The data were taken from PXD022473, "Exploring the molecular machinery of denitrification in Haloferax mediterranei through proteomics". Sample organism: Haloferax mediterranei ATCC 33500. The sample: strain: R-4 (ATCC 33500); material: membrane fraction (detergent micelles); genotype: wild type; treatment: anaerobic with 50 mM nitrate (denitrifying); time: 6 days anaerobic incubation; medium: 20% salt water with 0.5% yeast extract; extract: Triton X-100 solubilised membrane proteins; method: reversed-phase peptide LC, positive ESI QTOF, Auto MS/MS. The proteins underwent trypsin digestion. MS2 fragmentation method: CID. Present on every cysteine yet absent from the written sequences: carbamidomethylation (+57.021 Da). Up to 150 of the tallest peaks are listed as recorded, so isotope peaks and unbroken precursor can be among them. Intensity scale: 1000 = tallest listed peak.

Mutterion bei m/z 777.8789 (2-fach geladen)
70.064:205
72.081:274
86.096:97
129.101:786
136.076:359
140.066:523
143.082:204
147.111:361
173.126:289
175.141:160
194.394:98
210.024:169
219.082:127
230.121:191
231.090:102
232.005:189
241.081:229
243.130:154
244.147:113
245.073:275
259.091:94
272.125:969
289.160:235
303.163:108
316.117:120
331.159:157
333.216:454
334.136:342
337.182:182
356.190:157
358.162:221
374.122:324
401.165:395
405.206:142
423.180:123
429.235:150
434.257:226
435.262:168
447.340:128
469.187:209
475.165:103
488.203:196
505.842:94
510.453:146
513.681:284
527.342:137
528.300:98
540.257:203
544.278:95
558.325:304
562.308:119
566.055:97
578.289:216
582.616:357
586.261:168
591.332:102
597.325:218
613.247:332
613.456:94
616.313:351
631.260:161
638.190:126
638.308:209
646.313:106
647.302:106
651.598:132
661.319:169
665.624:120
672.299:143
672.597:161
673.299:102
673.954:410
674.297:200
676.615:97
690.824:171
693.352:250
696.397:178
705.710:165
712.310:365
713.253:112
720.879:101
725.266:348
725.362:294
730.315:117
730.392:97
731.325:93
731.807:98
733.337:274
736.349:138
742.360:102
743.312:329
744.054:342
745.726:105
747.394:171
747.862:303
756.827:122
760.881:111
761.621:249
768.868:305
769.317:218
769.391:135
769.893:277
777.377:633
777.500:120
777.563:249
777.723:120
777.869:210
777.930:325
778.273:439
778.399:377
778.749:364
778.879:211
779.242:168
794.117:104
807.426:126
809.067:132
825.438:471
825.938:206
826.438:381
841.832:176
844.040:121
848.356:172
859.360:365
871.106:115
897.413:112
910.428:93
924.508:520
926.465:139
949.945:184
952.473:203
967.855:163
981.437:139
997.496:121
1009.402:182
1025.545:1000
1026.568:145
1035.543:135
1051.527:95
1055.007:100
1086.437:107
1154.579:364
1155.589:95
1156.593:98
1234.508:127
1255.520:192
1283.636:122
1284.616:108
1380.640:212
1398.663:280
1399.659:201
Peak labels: y1+ = 147.111, y3+ = 333.216, y4+ = 434.257, y5+ = 597.325, y6+ = 696.397, y7+ = 825.438, y8+ = 924.508, y9+ = 1025.545, y10+ = 1154.579, y11+ = 1283.636, y12+ = 1398.663, b2+ = 272.125, b3+ = 401.165, b5+ = 631.260, b6+ = 730.315, b7+ = 859.360, y7-H2O+ = 807.426, y12-H2O+ = 1380.640, y12-H2O++ = 690.824, b5-H2O+ = 613.247, b6-H2O+ = 712.310, a1+ = 129.101, precursor-H2O++ = 768.868, int. DEE = 374.122, int. TVEV = 429.235, int. DEET = 475.165, imm(V) = 72.081, imm(L/I) = 86.096, imm(Y) = 136.076, b6+ M+1 = 731.325, y7+ M+1 = 826.438, y10+ M+1 = 1155.589, y10+ M+2 = 1156.593, y12+ M+1 = 1399.659
Match: (+43.01)-IDEETVEVYTSVK (85%)
PTMs: carbamylation on the N-terminus
Chemical formula: C67H107N15O27
Cleavages seen: 11 of 12
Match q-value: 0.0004
Taxon: Haloferax mediterranei
Precursor neutral mass: 1553.743 Da
Order not shown by the fragments: S11-V12